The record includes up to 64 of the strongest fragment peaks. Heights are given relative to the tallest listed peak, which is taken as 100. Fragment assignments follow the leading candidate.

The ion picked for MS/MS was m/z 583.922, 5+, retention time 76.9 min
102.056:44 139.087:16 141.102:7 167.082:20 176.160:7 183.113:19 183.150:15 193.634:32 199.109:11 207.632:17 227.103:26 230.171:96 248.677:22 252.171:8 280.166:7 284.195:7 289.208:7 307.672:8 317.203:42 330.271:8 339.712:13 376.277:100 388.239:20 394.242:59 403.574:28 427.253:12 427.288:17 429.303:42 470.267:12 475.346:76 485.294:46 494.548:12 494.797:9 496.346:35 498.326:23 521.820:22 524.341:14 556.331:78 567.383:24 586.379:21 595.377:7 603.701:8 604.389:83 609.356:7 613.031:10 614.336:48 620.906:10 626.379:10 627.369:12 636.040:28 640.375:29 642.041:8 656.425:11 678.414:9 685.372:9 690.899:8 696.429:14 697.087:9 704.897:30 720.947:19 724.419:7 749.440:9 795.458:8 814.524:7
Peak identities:
102.056 E immonium
230.171 whole tag
289.208 a1
317.203 b1
376.277 y1
429.303 int AK[+229.1629]
475.346 y2
485.294 b3
521.820 b6^2+
556.331 b7-H3PO4^2+
586.379 y3-H2O
604.389 y3
614.336 b4
620.906 y7-H3PO4^2+
640.375 b9-H3PO4^2+
656.425 y8-H3PO4^2+
685.372 b5
704.897 b10-H3PO4^2+
720.947 y9-H3PO4^2+
814.524 y5
Match: [+229.1629]-SPAEAK[+229.1629]S[+79.9663]PAEAK[+229.1629]S[+79.9663]PIEVK[+229.1629] 99%
Modified residues: a TMT 6/10/11-plex tag on the N-terminus, a TMT 6/10/11-plex tag on K6, phosphorylation on S7, a TMT 6/10/11-plex tag on K12, phosphorylation on S13 and a TMT 6/10/11-plex tag on K18; Explained intensity: 55%; Cleavages seen: 9 of 17; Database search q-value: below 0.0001; Organism: Mus musculus

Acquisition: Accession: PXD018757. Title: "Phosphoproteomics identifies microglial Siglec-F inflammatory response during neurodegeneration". The origin of the sample is Mus musculus. Peptides were generated by digestion with trypsin. MS/MS fragmentation: HCD.